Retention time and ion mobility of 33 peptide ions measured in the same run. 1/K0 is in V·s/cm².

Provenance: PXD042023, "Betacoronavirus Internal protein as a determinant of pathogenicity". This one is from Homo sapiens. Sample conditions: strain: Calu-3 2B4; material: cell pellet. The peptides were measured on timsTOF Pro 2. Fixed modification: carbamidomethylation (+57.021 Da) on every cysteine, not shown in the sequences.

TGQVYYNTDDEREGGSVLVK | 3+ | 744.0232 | 27.2 min | 0.978
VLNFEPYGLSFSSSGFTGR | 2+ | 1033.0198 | 49.0 min | 1.192
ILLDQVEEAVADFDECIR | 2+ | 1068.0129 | 55.8 min | 1.202
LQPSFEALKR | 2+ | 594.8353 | 25.4 min | 0.924
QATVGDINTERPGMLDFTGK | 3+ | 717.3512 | 37.6 min | 0.930
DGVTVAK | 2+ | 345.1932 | 9.1 min | 0.688
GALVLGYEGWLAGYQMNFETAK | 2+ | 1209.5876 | 52.9 min | 1.314
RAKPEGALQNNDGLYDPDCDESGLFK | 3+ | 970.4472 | 35.1 min | 1.036
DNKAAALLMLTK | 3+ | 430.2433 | 36.9 min | 0.746
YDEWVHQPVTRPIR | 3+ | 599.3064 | 25.9 min | 0.863
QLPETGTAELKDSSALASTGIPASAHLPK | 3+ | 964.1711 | 38.1 min | 1.231
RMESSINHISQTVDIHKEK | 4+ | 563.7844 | 19.2 min | 0.839
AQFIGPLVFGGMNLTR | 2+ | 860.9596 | 51.0 min | 1.117
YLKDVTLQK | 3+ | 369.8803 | 18.7 min | 0.736
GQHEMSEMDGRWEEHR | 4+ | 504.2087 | 16.6 min | 0.761
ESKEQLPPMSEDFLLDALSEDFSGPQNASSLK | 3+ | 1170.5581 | 53.9 min | 1.158
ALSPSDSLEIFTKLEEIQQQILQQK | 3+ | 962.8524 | 55.9 min | 1.066
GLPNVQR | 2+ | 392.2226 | 16.2 min | 0.738
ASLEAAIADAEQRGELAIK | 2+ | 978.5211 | 43.2 min | 1.287
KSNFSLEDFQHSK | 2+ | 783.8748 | 23.3 min | 1.032
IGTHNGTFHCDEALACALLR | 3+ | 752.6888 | 36.7 min | 0.934
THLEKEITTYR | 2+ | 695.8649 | 16.1 min | 0.989
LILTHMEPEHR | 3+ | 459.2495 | 20.3 min | 0.762
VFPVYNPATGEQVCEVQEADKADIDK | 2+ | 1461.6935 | 38.9 min | 1.407
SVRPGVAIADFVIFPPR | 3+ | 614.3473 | 48.0 min | 0.957
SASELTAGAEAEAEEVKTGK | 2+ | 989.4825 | 28.9 min | 1.229
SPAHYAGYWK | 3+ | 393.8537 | 18.6 min | 0.770
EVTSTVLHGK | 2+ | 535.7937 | 13.7 min | 0.856
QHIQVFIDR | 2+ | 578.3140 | 24.4 min | 0.900
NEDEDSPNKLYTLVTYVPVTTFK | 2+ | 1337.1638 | 49.2 min | 1.330
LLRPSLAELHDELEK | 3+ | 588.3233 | 35.9 min | 0.921
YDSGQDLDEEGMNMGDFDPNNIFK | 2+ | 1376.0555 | 49.8 min | 1.357
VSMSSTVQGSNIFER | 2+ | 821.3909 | 35.2 min | 1.074